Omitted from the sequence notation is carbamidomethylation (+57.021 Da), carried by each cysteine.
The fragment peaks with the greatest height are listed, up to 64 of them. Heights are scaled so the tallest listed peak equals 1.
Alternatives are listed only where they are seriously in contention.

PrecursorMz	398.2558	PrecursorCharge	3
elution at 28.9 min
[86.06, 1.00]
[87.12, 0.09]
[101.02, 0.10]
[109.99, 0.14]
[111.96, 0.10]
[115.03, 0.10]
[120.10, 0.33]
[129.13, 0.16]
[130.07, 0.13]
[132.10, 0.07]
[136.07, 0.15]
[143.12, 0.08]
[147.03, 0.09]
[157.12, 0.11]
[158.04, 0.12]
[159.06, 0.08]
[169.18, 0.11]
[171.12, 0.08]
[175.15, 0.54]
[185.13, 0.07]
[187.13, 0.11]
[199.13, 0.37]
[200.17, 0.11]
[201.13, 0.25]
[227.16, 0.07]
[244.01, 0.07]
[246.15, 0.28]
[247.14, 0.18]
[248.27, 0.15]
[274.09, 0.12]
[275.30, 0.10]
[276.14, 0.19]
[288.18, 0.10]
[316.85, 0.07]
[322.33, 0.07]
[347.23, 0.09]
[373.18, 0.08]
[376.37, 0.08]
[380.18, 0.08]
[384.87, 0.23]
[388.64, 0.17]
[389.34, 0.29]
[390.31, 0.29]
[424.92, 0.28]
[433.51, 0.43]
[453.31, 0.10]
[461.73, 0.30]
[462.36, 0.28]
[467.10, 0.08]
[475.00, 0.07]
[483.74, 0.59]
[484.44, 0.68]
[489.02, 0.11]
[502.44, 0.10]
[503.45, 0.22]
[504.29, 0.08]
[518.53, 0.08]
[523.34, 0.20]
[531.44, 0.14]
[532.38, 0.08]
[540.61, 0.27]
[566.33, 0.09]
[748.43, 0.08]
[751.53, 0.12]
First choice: LITPQRPLVR 99%
Formula: C54H97N17O13
Monoisotopic mass: 1191.7452 Da
Matched intensity: 39%
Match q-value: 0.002
Species: Toxoplasma gondii
Marked peaks:
86.06 immonium L/I
484.44 y4
483.74 y8^2+
175.15 y1
433.51 y7^2+
199.13 a2
540.61 y9^2+
384.87 y6^2+
274.09 y2
157.12 y1-18
227.16 b2
475.00 y8-18^2+

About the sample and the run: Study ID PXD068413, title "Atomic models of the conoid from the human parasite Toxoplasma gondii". The sample material stems from Toxoplasma gondii. enzyme=trypsin. Note that the instrument was Orbitrap Eclipse. Fragment tolerance: 0.5 m/z.